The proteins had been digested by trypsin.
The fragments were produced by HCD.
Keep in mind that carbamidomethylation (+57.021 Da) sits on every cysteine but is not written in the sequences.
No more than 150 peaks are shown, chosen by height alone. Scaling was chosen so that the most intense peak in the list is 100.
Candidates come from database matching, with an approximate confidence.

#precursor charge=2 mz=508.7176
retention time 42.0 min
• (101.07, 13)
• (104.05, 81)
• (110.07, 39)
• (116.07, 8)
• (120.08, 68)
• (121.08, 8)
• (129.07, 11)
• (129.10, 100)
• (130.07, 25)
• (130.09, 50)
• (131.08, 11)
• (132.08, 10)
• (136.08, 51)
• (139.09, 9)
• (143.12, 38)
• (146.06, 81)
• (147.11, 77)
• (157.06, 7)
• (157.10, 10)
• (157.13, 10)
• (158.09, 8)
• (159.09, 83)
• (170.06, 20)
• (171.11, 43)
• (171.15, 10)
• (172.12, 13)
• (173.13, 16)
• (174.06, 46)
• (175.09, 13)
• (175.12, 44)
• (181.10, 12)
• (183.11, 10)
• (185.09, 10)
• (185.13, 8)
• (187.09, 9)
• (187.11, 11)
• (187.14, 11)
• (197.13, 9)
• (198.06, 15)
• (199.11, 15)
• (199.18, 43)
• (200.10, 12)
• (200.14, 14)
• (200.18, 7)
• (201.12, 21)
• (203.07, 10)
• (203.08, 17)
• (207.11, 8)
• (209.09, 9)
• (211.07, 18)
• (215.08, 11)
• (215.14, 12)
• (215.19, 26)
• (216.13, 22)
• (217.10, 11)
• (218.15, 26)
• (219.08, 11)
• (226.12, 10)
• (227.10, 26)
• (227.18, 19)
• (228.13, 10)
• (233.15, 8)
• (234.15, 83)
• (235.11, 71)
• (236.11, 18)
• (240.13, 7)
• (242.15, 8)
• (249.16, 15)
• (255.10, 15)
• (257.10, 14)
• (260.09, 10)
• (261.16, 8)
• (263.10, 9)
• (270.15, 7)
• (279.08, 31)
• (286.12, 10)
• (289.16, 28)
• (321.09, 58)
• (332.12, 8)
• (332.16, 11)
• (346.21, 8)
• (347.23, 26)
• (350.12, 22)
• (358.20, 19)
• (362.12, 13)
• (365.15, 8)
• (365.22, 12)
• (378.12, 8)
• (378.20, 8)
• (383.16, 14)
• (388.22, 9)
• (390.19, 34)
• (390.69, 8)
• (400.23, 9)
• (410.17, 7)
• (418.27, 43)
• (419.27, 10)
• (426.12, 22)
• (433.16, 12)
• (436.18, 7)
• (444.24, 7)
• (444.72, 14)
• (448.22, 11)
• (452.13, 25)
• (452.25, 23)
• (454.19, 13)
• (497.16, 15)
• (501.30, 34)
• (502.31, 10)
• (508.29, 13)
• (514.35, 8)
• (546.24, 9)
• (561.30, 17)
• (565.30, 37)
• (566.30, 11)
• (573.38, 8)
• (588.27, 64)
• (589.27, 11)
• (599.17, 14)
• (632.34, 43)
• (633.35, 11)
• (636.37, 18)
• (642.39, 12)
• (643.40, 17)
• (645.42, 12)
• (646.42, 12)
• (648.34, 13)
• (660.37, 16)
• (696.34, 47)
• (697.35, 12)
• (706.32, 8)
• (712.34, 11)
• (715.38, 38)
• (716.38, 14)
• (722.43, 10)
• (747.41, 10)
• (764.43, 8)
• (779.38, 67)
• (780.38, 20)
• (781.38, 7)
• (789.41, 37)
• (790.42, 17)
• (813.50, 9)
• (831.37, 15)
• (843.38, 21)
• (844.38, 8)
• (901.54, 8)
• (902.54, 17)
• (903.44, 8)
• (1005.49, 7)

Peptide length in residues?
A total of 8 residues.

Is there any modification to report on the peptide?
Yes; acetylation on the N-terminus, oxidation on M2 and oxidation on M4.

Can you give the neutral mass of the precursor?
1015.421 Da, obtained as 2 × (m/z − 1.00728).

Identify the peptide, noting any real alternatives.
[Acetyl]-MM[Oxidation]MM[Oxidation]ALSK
Probability: 0.95

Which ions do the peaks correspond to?
147.11: y1; 234.15: y2; 347.23: y3; 418.27: y4; 565.30: y5; 696.34: y6; 843.38: y7; 174.06: b1; 321.09: b2; 452.13: b3; 599.17: b4; 129.10: y1-H2O; 130.09: y1-NH3; 216.13: y2-H2O; 201.12: y4-NH3++; 501.30: y5-CH4SO; 632.34: y6-CH4SO; 779.38: y7-CH4SO; 257.10: b2-CH4SO; 146.06: a1; 332.16: internal M[Oxidation]AL; 350.12: internal MM[Oxidation]A; 426.12: internal M[Oxidation]MM[Oxidation]; 497.16: internal M[Oxidation]MM[Oxidation]A; 104.05: M immonium; 419.27: y4 M+1; 502.31: y5-CH4SO M+1; 566.30: y5 M+1; 633.35: y6-CH4SO M+1; 697.35: y6 M+1; 780.38: y7-CH4SO M+1; 781.38: y7-CH4SO M+2; 844.38: y7 M+1

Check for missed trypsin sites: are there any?
Zero.

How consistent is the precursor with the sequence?
theoretical_mz=508.7178; error=-0.4 ppm.

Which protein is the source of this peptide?
SWI/SNF-related matrix-associated actin-dependent regulator of chromatin subfamily B member 1 (SMARCB1, Q12824, Homo sapiens), residues 1 to 8.